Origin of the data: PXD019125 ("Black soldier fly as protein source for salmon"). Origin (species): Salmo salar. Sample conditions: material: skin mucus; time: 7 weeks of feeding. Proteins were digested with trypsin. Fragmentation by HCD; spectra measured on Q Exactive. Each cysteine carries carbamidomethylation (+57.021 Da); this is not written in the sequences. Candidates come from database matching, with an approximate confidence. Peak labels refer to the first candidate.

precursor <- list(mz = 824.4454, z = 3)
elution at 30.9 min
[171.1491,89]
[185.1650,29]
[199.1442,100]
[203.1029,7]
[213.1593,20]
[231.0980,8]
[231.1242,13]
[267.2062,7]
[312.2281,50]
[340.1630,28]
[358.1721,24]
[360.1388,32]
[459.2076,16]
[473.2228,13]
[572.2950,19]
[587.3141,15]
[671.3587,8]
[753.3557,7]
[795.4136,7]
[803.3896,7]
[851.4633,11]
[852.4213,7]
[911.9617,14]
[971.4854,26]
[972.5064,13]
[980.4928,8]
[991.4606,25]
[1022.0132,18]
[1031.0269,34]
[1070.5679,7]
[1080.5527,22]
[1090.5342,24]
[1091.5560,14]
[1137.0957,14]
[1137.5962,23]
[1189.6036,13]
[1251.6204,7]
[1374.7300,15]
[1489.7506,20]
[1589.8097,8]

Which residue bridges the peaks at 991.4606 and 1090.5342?
A gap of 99.0736 fits valine (V), residue mass 99.0684.

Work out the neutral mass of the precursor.
2470.314 Da [(m/z − 1.00728) × 3].

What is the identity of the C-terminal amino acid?
Threonine [T].

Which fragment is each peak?
199.14 b2 | 171.15 a2 | 312.23 b3 | 1031.03 y19^2 | 360.14 int. TEE | 185.17 int. VI-CO | 340.16 y3-H2O | 971.49 y18-H2O^2 | 991.46 y9 | 358.17 y3 | 1090.53 y10 | 1137.60 y21^2 iso1 | 1080.55 y20^2 | 213.16 int. VI | 1489.75 y14 | 1022.01 y19-H2O^2 | 459.21 int. VTEE | 1374.73 y13 | 587.31 y5 | 1137.10 y21^2 | 473.22 int. TEEI | 1189.60 y11 | 851.46 y16^2 | 980.49 y18^2 | 231.10 int. TE | 203.10 y2-H2O | 803.39 y7

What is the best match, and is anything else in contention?
VVIVTEEIVDGKVVSTSETKHTT
P(correct): 0.99
Competing matches: none

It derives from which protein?
Keratin, type I cytoskeletal 13 isoform X1 (LOC106587764, A0A1S3PW06), residues 467 to 489.

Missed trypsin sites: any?
2 left uncut: after K12 and K20.

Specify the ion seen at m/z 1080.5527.
m/z: 1080.5527 | Ion: y20^2 | Description: the last 20 residues (VTEEIVDGKVVSTSETKHTT), charge 2+